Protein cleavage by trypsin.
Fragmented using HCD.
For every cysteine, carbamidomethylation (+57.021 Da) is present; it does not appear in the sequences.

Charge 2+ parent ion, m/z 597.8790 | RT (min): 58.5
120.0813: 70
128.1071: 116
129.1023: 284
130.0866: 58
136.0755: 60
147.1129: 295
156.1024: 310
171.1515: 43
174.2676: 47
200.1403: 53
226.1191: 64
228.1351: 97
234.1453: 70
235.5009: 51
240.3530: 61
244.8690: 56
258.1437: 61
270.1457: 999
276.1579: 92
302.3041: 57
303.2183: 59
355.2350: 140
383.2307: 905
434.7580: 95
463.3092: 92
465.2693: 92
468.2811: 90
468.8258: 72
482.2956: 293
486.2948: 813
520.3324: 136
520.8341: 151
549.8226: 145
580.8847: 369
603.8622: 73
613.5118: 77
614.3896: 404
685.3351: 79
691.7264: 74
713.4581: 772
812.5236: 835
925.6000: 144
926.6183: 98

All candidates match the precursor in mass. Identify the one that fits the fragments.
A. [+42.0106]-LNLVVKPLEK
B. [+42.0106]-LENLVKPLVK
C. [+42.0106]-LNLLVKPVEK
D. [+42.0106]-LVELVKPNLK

It's A: [+42.0106]-LNLVVKPLEK. Matches among the b and y ions: 13 for A, 3 for B, 9 for C and 4 for D.

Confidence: almost certain
Explained peaks: {"y1+": 147.1129, "y2+": 276.1579, "y4+": 486.2948, "y5+": 614.3896, "y6+": 713.4581, "y7+": 812.5236, "y8++": 463.3092, "y9++": 520.3324, "b1+": 156.1024, "b2+": 270.1457, "b3+": 383.2307, "b4+": 482.2956, "b6++": 355.2350, "y1-H2O+": 129.1023, "y1-NH3+": 130.0866, "y2-H2O+": 258.1437, "y4-H2O+": 468.2811, "b4-NH3+": 465.2693, "a1+": 128.1071, "internal NL-CO": 200.1403, "internal NL": 228.1351, "y9++ isotope": 520.8341}